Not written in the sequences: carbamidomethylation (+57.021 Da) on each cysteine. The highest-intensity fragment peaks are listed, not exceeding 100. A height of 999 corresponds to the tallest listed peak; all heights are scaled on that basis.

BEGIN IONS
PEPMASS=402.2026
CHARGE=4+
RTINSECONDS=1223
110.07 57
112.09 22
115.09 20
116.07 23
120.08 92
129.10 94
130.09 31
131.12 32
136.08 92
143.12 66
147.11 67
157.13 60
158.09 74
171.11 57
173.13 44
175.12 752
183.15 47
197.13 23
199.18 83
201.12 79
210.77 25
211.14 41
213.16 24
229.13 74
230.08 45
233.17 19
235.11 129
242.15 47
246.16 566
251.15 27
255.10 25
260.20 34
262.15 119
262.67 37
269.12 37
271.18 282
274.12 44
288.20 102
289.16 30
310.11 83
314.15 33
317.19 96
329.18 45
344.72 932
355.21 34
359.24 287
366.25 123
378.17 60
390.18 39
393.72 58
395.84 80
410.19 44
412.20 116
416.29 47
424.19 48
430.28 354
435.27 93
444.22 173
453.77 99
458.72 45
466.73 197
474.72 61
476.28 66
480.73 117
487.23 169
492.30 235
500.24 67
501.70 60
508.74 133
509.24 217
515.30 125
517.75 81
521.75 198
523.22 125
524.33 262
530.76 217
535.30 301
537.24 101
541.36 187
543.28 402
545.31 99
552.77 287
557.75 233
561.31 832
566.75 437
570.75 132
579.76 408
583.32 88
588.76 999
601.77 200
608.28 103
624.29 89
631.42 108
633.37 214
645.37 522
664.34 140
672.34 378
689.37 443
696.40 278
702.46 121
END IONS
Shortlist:
* LQSLITEHTDAIAR and a calcium ion in place of two protons (+37.947 Da), position not fixed by the fragments - fairly confident, 90%
Protein match: methylmalonate-semialdehyde dehydrogenase (CoA acylating) (PPAR00522_LOCUS416, A0A7S0UIT6) | Protein positions: 110-123 | Neutral mass: 1604.781 Da
Identified fragments: b_10++ at 588.76 | y_1+ at 175.12 | y_2+ at 246.16 | b_10-H2O++ at 579.76 | y_4+ at 430.28 | y_3+ at 359.24 | b_8++ at 480.73 | y_5+ at 545.31 | b_11++ at 624.29 | y_2-NH3+ at 229.13 | y_1-NH3+ at 158.09 | H immonium at 110.07 | b_2+ at 242.15 | b_3+ at 329.18 | R-NH3 immonium at 112.09

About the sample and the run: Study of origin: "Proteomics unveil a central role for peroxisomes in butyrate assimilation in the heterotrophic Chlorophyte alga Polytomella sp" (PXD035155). Organism(s): Polytomella sp. SAG 198.80. The study asks which metabolic pathways let the non-photosynthetic green alga Polytomella sp. assimilate butyrate, a volatile fatty acid found in dark fermentation effluents. Cells were grown on acetate or butyrate at 1 gC/L, sampled in exponential phase and compared by label-free quantitative proteomics, with three biological replicates per carbon source. Conditions of this sample: strain: SAG 198.80; material: cells; medium: HBP medium with butyrate (1 gC/L); time: exponential growth phase. Proteolysis was carried out with trypsin. Instrument = Q Exactive HF.